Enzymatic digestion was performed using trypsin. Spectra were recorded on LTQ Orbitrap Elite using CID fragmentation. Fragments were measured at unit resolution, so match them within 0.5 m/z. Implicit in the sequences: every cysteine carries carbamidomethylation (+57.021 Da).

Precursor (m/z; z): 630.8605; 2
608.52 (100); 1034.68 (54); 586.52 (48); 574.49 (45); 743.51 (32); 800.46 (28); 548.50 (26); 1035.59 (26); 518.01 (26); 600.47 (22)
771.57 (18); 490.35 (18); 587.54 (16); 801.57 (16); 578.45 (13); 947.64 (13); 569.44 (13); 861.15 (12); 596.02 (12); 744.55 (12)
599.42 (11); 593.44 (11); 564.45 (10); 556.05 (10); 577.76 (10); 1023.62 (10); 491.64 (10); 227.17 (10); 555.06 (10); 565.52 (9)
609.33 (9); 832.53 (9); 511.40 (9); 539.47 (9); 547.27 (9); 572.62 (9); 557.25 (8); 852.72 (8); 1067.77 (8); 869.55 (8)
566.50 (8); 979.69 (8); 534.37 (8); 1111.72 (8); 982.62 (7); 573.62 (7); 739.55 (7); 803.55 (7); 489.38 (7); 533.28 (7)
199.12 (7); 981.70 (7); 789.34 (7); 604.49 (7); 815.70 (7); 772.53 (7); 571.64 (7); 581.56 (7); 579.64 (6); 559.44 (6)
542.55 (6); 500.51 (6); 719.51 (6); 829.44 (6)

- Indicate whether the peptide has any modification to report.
  No modifications to list.

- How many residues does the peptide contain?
  A total of 11 residues.

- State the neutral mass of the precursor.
  Computed: 1259.706 Da. Method: (m/z − 1.00728) × 2.

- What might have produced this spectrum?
  IISFGPRPLNF
Match probability: 0.99

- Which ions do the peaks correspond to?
    199.12 a2
  227.17 b2
  490.35 y4
  500.51 b5-H2O
  518.01 y9 2+
  548.50 b10 2+
  574.49 y10 2+
  743.51 y6
  744.55 y6 iso1
  771.57 b7
  772.53 b7 iso1
  800.46 y7
  801.57 y7 iso1
  947.64 y8
  981.70 b9
  1034.68 y9
  1035.59 y9 iso1

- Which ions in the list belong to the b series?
  b2, b7, b9 and b10.

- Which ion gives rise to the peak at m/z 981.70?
  m/z 981.70 is identified as b9, representing the first 9 residues (IISFGPRPL), charge 1+.

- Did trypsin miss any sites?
  Count: 0.